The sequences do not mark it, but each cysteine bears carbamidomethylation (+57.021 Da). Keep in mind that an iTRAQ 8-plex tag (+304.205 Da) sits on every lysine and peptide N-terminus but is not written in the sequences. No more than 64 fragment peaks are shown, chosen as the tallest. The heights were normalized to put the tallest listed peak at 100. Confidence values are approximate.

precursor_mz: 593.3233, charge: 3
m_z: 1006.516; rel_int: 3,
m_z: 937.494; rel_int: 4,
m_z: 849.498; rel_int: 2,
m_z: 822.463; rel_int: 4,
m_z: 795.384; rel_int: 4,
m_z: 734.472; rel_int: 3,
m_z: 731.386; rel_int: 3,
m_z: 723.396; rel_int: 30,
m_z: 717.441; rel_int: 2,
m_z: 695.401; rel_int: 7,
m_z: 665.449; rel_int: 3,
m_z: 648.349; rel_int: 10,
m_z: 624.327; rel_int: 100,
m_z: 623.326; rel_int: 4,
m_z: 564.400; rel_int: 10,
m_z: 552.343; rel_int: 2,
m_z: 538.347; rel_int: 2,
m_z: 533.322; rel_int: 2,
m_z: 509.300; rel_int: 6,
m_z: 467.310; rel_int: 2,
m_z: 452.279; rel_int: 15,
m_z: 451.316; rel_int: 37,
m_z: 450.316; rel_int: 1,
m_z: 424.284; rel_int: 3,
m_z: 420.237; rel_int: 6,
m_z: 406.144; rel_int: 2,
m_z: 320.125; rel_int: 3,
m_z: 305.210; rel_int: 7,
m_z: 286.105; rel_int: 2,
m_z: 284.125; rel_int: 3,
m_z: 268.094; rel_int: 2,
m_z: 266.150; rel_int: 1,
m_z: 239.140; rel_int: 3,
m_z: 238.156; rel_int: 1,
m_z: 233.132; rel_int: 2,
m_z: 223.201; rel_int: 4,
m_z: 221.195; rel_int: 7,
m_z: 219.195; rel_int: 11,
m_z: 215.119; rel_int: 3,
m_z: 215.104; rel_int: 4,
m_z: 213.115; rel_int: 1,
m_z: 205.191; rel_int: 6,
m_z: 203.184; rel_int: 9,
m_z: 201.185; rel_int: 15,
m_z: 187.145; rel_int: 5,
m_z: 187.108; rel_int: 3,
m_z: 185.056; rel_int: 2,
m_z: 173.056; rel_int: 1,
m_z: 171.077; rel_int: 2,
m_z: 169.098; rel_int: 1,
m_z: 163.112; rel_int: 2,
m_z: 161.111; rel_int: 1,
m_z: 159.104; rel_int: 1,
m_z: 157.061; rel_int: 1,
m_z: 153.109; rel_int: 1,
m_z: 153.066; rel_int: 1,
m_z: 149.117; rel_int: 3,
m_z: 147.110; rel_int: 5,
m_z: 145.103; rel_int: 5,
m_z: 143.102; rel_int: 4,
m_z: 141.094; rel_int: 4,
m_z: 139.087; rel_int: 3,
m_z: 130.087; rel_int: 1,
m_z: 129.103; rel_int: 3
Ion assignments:
  451.316 y1
  648.349 b3
  305.210 tag ion
  420.237 b1
  795.384 b4
  623.326 y8(2+)
  731.386 b4-CH4SO
  538.347 y2
  533.322 b2
Assignment: DLDM(+15.99)FINASK
Certainty: secure
Runners-up: none in contention
Modified residues: oxidation on M4; Elemental formula: C64[13C]14H128N18[15N]2O24S; Monoisotopic mass: 1776.9541 Da; Precursor error: -3.4 ppm; Explained intensity: 19%; Measured neutral mass: 1776.948 Da

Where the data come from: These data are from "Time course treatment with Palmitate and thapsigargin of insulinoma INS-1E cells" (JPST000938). Sample: Rattus rattus. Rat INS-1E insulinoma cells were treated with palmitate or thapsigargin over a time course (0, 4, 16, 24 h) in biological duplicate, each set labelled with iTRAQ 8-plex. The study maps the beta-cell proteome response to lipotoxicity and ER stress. Conditions of this sample: material: INS-1E insulinoma cells; strain: INS-1E. Protease used: trypsin. Instrument: LTQ Orbitrap Velos, HCD.